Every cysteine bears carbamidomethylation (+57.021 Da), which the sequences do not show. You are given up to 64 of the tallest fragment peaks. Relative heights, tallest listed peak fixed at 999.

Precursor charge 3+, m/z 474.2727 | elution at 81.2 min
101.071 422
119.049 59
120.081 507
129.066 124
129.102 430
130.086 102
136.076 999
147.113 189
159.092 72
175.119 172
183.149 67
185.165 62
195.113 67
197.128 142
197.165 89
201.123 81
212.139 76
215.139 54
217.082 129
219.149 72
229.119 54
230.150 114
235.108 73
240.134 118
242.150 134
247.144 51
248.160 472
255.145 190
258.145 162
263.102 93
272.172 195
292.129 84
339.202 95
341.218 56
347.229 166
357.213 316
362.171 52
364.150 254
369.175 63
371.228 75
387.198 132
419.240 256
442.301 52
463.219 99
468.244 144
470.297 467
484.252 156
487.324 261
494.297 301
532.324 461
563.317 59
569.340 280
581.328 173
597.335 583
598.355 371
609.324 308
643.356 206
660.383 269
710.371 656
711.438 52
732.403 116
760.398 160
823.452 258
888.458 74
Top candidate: KEVLQITDFVTK - almost certain
PTMs: none | Chemical formula: C65H109N15O20 | Theoretical neutral mass: 1419.7973 Da | Precursor error: -0.7 ppm | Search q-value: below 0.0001 | Neutral mass: 1419.796 Da | Order taken from the database: K1-E2
Fragment annotation:
101.071 422 immonium Q
119.049 59 unknown
120.081 507 immonium F
129.066 124 unknown
129.102 430 y1-H2O
130.086 102 y1-NH3
136.076 999 unknown
147.113 189 y1
159.092 72 unknown
175.119 172 unknown
183.149 67 unknown
185.165 62 unknown
195.113 67 unknown
197.128 142 unknown
197.165 89 unknown
201.123 81 unknown
212.139 76 unknown
215.139 54 unknown
217.082 129 unknown
219.149 72 unknown
229.119 54 unknown
230.150 114 a2
235.108 73 unknown
240.134 118 b2-H2O
242.150 134 unknown
247.144 51 unknown
248.160 472 y2
255.145 190 unknown
258.145 162 b2
263.102 93 unknown
272.172 195 unknown
292.129 84 unknown
339.202 95 b3-H2O
341.218 56 int VLQ
347.229 166 y3
357.213 316 b3
362.171 52 int DFV
364.150 254 int TDF
369.175 63 unknown
371.228 75 unknown
387.198 132 unknown
419.240 256 unknown
442.301 52 a4
463.219 99 int TDFV
468.244 144 unknown
470.297 467 b4
484.252 156 unknown
487.324 261 unknown
494.297 301 y4
532.324 461 unknown
563.317 59 unknown
569.340 280 unknown
581.328 173 b5-NH3
597.335 583 unknown
598.355 371 b5
609.324 308 y5
643.356 206 unknown
660.383 269 unknown
710.371 656 y6
711.438 52 b6
732.403 116 unknown
760.398 160 unknown
823.452 258 y7
888.458 74 unknown

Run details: The material is from Dicentrarchus labrax. Recorded for this sample: material: liver; time: 85 days of feeding. Digestion was done with trypsin. For these measurements the instrument was Q Exactive.